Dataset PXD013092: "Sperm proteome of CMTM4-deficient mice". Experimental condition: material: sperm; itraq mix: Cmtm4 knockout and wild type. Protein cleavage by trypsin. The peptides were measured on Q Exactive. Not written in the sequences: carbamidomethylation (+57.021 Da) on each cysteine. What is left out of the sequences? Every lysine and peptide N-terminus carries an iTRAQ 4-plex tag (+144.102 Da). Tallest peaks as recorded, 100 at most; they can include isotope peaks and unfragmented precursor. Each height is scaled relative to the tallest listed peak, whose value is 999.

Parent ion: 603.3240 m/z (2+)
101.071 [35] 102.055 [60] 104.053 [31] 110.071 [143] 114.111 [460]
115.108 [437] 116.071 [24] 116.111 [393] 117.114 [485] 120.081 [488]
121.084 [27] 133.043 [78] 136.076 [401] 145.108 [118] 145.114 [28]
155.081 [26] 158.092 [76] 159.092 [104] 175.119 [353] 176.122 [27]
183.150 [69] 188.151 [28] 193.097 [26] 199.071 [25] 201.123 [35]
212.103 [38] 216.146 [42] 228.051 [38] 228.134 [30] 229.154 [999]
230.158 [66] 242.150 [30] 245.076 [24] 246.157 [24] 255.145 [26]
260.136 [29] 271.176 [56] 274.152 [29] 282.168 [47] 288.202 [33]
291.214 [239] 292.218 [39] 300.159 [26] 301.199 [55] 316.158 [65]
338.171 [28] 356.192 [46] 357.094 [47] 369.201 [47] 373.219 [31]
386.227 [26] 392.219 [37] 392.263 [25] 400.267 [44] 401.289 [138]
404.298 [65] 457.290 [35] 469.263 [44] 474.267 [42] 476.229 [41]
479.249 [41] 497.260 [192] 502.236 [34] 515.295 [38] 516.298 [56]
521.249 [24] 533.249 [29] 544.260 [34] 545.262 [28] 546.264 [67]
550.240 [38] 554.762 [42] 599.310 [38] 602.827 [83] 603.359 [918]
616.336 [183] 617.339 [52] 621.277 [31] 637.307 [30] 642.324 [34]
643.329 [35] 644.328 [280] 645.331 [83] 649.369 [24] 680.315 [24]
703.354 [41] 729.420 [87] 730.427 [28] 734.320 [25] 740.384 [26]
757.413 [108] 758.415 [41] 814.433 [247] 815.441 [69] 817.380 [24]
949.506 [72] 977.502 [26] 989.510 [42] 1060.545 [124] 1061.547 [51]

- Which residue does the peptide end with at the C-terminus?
  Leucine or isoleucine, written L/I.

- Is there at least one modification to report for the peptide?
  Negative.

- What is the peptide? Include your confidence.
  HSQFIGYPI (99%)

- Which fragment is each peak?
  229.15 y2 | 392.22 y3 | 282.17 b1 | 369.20 b2 | 497.26 b3 | 644.33 b4 | 757.41 b5 | 814.43 b6 | 977.50 b7 | 479.25 b3-H2O | 740.38 b5-NH3 | 469.26 a3 | 616.34 a4 | 729.42 a5 | 949.51 a7 | 101.07 imm. Q | 110.07 imm. H | 120.08 imm. F | 136.08 imm. Y | 145.11 tag ion | 114.11 reporter ion | 115.11 reporter ion | 116.11 reporter ion | 117.11 reporter ion | 121.08 imm. F isotope | 230.16 y2 isotope | 617.34 a4 isotope | 645.33 b4 isotope | 730.43 a5 isotope | 758.42 b5 isotope | 815.44 b6 isotope

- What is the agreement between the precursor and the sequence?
  We calculate m/z 603.3254, so the error is -2.3 ppm.

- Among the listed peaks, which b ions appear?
  b1, b2, b3, b4, b5, b6 and b7.